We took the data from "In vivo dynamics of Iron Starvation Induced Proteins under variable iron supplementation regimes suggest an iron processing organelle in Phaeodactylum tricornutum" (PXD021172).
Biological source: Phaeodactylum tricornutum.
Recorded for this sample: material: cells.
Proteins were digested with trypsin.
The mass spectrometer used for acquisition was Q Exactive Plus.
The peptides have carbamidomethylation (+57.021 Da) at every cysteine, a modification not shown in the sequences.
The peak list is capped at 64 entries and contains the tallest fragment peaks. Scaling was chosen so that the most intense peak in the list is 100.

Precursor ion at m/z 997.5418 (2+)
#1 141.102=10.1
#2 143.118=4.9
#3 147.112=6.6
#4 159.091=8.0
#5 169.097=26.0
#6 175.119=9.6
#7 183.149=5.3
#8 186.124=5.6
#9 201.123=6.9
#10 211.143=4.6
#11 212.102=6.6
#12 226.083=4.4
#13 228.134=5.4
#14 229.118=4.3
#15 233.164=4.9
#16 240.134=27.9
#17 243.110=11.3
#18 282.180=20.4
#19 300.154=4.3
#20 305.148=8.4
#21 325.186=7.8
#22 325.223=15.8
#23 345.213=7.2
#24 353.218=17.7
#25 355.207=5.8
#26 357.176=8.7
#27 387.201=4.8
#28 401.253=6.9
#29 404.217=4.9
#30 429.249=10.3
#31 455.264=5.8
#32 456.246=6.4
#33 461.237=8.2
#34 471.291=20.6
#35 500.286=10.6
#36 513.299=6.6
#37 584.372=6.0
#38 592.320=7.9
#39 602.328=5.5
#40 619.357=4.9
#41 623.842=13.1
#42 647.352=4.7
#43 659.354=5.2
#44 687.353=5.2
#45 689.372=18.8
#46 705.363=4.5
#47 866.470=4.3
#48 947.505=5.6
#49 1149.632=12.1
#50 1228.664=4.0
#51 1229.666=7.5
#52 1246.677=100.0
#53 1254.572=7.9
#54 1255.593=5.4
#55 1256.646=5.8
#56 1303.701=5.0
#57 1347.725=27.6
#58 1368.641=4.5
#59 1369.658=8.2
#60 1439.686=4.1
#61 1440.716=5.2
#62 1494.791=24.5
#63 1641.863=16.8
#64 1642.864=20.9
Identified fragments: 175.119 is y1+; 866.470 is y8+; 1149.632 is y11+; 1246.677 is y12+; 623.842 is y12++; 1347.725 is y13+; 1494.791 is y14+; 1641.863 is y15+; 169.097 is b2+; 240.134 is b3+; 353.218 is b4+; 500.286 is b5+; 647.352 is b6+; 1228.664 is y12-H2O+; 141.102 is a2+; 325.223 is a4+; 619.357 is a6+; 201.123 is int. LS; 282.180 is int. PAL; 429.249 is int. PALF; 1642.864 is y15+ M+1
Top hit: APALFFTPPSVLSLYASGR (prob. 0.99)
Modified residues: none
Calculated mass: 1993.0673 Da
Matched intensity: 57%
Bonds covered: 9 of 18
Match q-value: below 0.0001